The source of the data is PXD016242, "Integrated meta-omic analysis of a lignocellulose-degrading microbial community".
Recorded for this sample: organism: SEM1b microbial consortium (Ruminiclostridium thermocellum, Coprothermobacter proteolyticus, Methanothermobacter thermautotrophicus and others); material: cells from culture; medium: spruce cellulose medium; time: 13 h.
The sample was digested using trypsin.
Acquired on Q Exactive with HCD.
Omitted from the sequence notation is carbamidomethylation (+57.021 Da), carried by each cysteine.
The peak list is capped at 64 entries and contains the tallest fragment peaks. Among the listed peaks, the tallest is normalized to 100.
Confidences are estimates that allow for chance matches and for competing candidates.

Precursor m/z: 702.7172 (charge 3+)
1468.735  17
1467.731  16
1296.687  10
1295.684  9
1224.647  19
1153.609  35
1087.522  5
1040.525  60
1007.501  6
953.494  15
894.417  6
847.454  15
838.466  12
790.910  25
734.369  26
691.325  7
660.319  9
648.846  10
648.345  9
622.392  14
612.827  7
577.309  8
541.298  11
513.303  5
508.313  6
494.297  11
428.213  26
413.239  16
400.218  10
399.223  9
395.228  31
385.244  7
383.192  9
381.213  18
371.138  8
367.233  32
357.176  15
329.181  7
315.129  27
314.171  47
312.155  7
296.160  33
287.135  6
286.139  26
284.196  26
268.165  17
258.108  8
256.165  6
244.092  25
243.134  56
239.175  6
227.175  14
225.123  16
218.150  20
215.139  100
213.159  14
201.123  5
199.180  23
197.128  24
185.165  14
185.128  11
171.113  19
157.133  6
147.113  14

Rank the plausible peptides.
ELAVILGDAALSDTDKLYAK
Confidence: 99%
Close rivals: -

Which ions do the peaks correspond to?
y1 (147.113); LA-CO internal (157.133); AV internal (171.113); LA internal (185.128); VI-CO internal (185.165); IL-CO internal (199.180); y2-NH3 (201.123); VI internal (213.159); a2 (215.139); y2 (218.150); b2-H2O (225.123); IL internal (227.175); b2 (243.134); GDA internal (244.092); AAL internal (256.165); DAA internal (258.108); LAV internal (284.196); LGD internal (286.139); b3-H2O (296.160); b3 (314.171); GDAA internal (315.129); LGDA internal (357.176); y3 (381.213); a4 (385.244); b4-H2O (395.228); ILGD internal (399.223); b4 (413.239); y4 (494.297); b5-H2O (508.313); y10++ (577.309); y11++ (612.827); y5 (622.392); y12++ (648.345); y12++ 13C (648.846); y14++ (734.369); y15++ (790.910); y7 (838.466); y16++ (847.454); y8 (953.494); y9 (1040.525); y10 (1153.609); y11 (1224.647); y12 (1295.684); y12 13C (1296.687); y14 (1467.731); y14 13C (1468.735)

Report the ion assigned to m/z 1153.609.
It is y10 at m/z 1153.609: the last 10 residues (LSDTDKLYAK), charge 1+.

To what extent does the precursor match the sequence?
Expected m/z 702.7158; deviation +2.0 ppm.